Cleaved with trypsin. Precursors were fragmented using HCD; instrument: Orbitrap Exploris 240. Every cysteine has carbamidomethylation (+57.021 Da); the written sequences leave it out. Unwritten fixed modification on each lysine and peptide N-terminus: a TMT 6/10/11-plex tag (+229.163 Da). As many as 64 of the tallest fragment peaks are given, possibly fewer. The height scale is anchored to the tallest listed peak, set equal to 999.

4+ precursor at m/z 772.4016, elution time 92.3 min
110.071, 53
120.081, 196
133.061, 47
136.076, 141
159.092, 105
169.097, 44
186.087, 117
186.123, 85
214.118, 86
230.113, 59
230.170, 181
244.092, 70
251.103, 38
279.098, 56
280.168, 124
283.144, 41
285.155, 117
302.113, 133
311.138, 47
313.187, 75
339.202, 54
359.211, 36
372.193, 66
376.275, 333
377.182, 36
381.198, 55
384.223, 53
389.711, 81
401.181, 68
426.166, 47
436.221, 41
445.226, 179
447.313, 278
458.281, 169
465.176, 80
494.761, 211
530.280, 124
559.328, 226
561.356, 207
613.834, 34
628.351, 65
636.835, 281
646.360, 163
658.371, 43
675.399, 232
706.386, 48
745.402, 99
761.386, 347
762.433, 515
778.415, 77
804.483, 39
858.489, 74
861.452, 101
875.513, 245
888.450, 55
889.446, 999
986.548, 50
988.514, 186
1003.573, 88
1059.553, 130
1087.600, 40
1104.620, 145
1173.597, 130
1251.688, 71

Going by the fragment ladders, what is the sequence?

The uncharged mass of the precursor at m/z 772.4016 (4+) is 3085.577 Da.

y-ion ladder, read starting at the C-terminus, from H2O plus a proton (19.018):
y1 376.275: +357.257 = K(+229.16)
y2 447.313: +71.038 = A
y3 561.356: +114.043 = N
y4 675.399: +114.043 = N
y5 762.433: +87.034 = S
y6 875.513: +113.080 = L/I
y7 1003.573: +128.060 = Q
y8 1104.620: +101.047 = T
y9 1251.688: +147.068 = F
Going from the last y ion to the whole peptide (MH+): 1834.90 = residues not identified by this step

b series, reading in from the N-terminus, initial value a proton (1.007):
b1 359.211: +358.204 = E with the terminal +229.16
b2 458.281: +99.070 = V
b3 559.328: +101.047 = T
b4 646.360: +87.032 = S
b5 761.386: +115.026 = D
b6 889.446: +128.060 = Q
b7 988.514: +99.068 = V
b8 1059.553: +71.039 = A
b9 1173.597: +114.044 = N

Given the precursor mass, the b ion at 1173.597 and the y ion at 1251.688 break bonds that are 662.31 apart: residues not identified by this step

From these steps alone: EVTSDQVAN<gap 662.31>FTQLSNNAK. L is written for L/I.

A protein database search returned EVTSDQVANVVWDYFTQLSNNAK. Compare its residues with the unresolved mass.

The gap of 662.31 is VVWDY, calculated 662.306.
Its calculated mass is 3085.576 Da, and the precursor gives 3085.577.

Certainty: 99%
What each peak is: y1 +K (376.275), y2 +A (447.313), y3 +N (561.356), y4 +N (675.399), y5 +S (762.433), y6 +L (875.513), y7 +Q (1003.573), y8 +T (1104.620), y9 +F (1251.688), b1 +E (359.211), b2 +V (458.281), b3 +T (559.328), b4 +S (646.360), b5 +D (761.386), b6 +Q (889.446), b7 +V (988.514), b8 +A (1059.553), b9 +N (1173.597), y4-17 (658.371), y5-17 (745.402), y6-17 (858.489), y7-17 (986.548), y8-17 (1087.600), b4-18 (628.351), a6 (861.452), int AN (186.087), int NV-28 (186.123), int NV (214.118), int TQ (230.113), int DQ (244.092), int DY-28 (251.103), int DY (279.098), int YF-28 (283.144), int VAN (285.155), int WD (302.113), int YF (311.138), int NVV (313.187), int FTQ (377.182), int VANV (384.223), int VWD (401.181), int DYF (426.166), int WDY (465.176), immonium F (120.081), immonium Y (136.076), immonium W (159.092), whole tag (230.170)